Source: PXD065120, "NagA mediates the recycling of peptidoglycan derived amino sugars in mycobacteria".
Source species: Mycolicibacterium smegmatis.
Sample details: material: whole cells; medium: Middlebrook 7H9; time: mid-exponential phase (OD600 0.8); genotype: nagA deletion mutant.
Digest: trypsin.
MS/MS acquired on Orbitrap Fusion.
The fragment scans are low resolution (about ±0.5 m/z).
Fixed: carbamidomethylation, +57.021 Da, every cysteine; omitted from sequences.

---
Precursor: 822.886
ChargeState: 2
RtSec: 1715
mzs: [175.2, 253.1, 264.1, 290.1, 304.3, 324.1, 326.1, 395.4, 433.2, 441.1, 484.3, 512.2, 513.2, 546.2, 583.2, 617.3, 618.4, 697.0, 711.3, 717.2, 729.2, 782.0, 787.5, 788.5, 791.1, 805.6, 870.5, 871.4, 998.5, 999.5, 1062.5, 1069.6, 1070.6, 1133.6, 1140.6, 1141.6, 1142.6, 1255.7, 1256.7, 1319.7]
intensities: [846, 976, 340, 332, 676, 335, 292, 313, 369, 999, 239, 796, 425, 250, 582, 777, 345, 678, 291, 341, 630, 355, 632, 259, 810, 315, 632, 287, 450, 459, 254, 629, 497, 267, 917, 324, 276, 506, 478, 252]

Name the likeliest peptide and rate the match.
{"STHDAAQM[+15.9949]AVAIEER": "99%"}

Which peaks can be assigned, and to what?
{"175.2": "y1", "304.3": "y2", "326.1": "b3", "433.2": "y3", "441.1": "b4", "484.3": "a5", "512.2": "b5", "546.2": "y4", "583.2": "b6", "617.3": "y5", "618.4": "y5 iso1", "711.3": "b7", "787.5": "y7", "788.5": "y7 iso1", "1062.5": "y9", "1133.6": "y10", "1319.7": "y12"}

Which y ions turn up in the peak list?
y1, y2, y3, y4, y5, y7, y9, y10 and y12.

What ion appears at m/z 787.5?
Peak m/z 787.5 -> y7: the last 7 residues (AVAIEER), charge 1+.

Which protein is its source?
Thiamine-phosphate synthase (thiE, A0QQK7), residues 126 to 140.

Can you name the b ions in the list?
b3, b4, b5, b6 and b7.